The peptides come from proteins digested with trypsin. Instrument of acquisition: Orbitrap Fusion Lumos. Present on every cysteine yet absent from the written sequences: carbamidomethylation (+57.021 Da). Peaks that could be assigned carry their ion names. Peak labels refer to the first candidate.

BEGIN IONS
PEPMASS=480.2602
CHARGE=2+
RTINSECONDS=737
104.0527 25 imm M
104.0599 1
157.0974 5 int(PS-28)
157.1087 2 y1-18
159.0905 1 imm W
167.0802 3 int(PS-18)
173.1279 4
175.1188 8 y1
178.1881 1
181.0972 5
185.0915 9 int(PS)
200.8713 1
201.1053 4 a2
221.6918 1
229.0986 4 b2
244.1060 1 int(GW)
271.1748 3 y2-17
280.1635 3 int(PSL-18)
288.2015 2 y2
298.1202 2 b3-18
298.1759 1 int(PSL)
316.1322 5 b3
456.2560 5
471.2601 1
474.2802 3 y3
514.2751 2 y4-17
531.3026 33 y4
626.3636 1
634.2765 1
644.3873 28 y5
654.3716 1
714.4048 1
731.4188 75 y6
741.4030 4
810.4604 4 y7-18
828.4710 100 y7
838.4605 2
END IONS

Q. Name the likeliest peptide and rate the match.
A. MPSLGWLR - 99%

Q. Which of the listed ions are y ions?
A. y1, y2, y3, y4, y5, y6 and y7.